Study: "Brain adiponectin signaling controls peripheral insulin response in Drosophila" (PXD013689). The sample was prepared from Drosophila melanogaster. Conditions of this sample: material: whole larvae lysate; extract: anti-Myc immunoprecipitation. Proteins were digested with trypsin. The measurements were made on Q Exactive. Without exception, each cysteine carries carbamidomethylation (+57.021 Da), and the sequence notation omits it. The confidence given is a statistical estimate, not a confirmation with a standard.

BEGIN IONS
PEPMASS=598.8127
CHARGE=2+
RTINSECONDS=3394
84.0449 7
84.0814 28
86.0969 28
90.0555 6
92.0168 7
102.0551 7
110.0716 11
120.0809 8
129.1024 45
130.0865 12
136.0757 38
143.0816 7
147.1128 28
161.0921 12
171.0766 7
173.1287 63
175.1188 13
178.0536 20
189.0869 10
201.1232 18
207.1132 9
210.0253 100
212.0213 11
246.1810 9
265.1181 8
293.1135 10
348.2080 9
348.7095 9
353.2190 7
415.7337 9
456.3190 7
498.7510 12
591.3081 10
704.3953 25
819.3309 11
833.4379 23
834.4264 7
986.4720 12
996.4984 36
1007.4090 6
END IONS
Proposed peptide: SLYELDNSKK
Chance of being right: 99%
PTMs: none
Elemental formula: C52H85N13O19
Error: +2.0 ppm
Order not shown by the fragments: S1-L2, D6-K9
Assigned peaks: Imm-E-H2O = 84.0449, Imm-K-NH3 = 84.0814, Imm-L/I = 86.0969, Imm-E = 102.0551, y1-H2O+ = 129.1024, y1-NH3+ = 130.0865, Imm-Y = 136.0757, y1+ = 147.1128, a2+ = 173.1287, b2+ = 201.1232, YE-CO internal = 265.1181, YE internal = 293.1135, y8++ = 498.7510, y5+ = 591.3081, y6+ = 704.3953, y7+ = 833.4379, y8+ = 996.4984